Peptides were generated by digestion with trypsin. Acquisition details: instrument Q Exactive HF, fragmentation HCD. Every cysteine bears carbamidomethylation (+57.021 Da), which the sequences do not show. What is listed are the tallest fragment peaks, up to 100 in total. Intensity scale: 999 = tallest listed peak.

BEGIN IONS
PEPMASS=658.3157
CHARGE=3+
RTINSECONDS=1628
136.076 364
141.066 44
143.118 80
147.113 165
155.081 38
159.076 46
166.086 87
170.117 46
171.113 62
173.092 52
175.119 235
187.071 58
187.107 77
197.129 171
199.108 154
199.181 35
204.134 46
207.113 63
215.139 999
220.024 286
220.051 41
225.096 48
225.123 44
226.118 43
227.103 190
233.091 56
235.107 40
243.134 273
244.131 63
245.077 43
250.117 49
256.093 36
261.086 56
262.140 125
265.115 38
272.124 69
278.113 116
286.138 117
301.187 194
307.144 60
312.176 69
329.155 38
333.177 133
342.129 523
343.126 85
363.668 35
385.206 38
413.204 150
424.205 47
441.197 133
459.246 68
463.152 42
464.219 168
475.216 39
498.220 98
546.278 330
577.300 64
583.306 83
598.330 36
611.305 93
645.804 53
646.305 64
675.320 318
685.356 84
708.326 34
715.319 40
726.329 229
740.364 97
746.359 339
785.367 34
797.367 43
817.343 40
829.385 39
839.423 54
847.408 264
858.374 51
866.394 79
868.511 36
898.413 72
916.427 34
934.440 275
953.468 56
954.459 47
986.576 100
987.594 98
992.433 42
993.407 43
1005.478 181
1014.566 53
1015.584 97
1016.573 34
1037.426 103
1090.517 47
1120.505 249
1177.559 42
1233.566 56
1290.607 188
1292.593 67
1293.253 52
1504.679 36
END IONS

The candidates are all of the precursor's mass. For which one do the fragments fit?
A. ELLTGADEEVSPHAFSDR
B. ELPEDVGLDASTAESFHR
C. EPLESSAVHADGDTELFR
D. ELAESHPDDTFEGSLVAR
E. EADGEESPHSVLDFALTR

Best fit: B
Ion matches (b and y): 4 for A, 16 for B, 3 for C, 2 for D and 1 for E.

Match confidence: 0.99
Fragment ions: 175.119 y1 | 215.139 a2 | 225.123 b2-H2O | 243.134 b2 | 272.124 internal-DVG | 286.138 internal-GLD | 312.176 y2 | 329.155 y5-H2O++ | 342.129 internal-PED | 385.206 internal-DVGL | 424.205 y7++ | 441.197 internal-PEDV | 459.246 y3 | 498.220 internal-PEDVG | 546.278 y4 | 611.305 internal-PEDVGL | 645.804 y12++ | 646.305 y12++ M+1 | 675.320 y5 | 746.359 y6 | 829.385 y7-H2O | 847.408 y7 | 916.427 y8-H2O | 934.440 y8 | 1005.478 y9 | 1120.505 y10 | 1233.566 y11 | 1290.607 y12 | 1504.679 y14